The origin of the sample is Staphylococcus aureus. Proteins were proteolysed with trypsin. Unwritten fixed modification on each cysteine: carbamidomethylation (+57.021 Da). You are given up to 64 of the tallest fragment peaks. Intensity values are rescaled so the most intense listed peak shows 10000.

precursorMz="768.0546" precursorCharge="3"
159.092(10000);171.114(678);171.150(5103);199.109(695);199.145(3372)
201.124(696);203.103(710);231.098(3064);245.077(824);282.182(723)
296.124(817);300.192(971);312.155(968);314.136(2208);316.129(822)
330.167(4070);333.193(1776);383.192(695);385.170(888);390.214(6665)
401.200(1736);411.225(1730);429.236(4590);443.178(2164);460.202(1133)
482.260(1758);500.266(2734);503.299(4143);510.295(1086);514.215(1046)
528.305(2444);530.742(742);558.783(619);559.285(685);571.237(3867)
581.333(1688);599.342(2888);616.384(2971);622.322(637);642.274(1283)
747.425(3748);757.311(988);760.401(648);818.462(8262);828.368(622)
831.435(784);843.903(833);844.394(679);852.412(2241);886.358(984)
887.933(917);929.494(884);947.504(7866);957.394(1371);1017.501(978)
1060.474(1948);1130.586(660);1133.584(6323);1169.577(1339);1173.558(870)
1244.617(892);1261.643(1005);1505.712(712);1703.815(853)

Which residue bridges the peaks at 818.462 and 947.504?
Gap of 129.042 observed, consistent with residue mass 129.043 for glutamate (E).

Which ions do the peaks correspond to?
{"333.19": "y_2+", "390.21": "y_3+", "503.30": "y_4+", "616.38": "y_5+", "747.43": "y_6+", "818.46": "y_7+", "947.50": "y_8+", "1133.58": "y_9+", "1261.64": "y_10+", "1505.71": "y_12+", "1703.82": "y_14+", "852.41": "y_14++", "887.93": "y_15++", "199.15": "b_2+", "300.19": "b_3+", "429.24": "b_4+", "528.31": "b_5+", "599.34": "b_6+", "1169.58": "b_11+", "929.49": "y_8-H2O+", "558.78": "y_9-NH3++", "1244.62": "y_10-NH3+", "622.32": "y_10-H2O++", "843.90": "y_14-NH3++", "282.18": "b_3-H2O+", "411.23": "b_4-H2O+", "510.30": "b_5-H2O+", "581.33": "b_6-H2O+", "171.15": "a_2+", "171.11": "int(VA)", "199.11": "int(PT)", "201.12": "int(VT)", "203.10": "int(TE-CO)", "231.10": "int(TE)", "245.08": "int(DE)", "296.12": "int(PTD-H2O)", "312.16": "int(VTE-H2O)", "314.14": "int(PTD)", "316.13": "int(WE)", "330.17": "int(VTE)", "385.17": "int(APTD)", "443.18": "int(PTDE)", "571.24": "int(PTDEQ)", "159.09": "immonium W", "559.29": "y_9-NH3++ isotope"}

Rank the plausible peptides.
VVTEVAPTDEQWEAMLLGWK
Reliability: almost certain

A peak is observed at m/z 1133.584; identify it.
m/z 1133.584 is due to y_9+, that is, the last 9 residues (WEAMLLGWK), charge 1+.

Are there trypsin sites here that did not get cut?
No missed sites.